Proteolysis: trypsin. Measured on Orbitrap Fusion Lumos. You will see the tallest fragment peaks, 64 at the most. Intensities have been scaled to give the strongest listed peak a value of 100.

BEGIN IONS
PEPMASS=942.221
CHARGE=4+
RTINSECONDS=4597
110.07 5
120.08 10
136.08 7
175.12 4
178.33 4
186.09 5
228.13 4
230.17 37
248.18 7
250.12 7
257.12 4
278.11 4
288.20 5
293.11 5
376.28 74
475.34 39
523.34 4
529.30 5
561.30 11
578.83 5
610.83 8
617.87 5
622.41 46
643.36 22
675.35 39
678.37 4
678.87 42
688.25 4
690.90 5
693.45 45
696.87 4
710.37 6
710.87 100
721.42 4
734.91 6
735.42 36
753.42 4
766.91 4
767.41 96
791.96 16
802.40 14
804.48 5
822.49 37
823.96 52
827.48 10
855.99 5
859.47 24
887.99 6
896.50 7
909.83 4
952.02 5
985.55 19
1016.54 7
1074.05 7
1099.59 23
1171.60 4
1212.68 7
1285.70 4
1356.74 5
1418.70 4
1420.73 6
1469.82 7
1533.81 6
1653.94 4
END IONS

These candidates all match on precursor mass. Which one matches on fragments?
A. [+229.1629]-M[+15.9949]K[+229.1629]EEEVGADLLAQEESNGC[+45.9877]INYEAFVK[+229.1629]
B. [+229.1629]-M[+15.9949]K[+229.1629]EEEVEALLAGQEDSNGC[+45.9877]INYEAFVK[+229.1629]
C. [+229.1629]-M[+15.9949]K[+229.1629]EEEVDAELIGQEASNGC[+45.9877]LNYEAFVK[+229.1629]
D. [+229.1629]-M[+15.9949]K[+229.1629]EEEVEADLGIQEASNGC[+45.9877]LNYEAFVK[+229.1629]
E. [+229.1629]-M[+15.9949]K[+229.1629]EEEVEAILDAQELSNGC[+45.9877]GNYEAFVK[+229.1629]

(B)

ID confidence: 0.99
Assigned peaks:
- b8++, 710.87
- b9++, 767.41
- y1, 376.28
- b10++, 823.96
- y3, 622.41
- y4, 693.45
- b7++, 675.35
- y2, 475.34
- cleaved tag, 230.17
- y5, 822.49
- b11++, 859.47
- y7, 1099.59
- y6, 985.55
- b5++, 561.30
- immonium F, 120.08
- b6++, 610.83
- y8, 1212.68
- immonium Y, 136.08
- b9-CH4SO, 1469.82
- b15++, 1074.05
- b14++, 1016.54
- int. NY-CO, 250.12
- b12++, 887.99
- b9, 1533.81
- b8, 1420.73
- b13++, 952.02
- y5-H2O, 804.48
- int. GQ, 186.09
- b8-CH4SO, 1356.74
- int. YE, 293.11
- y10, 1418.70
- b7-CH4SO, 1285.70
- int. AGQ, 257.12
- int. IN, 228.13
- int. NY, 278.11
- b11-CH4SO, 1653.94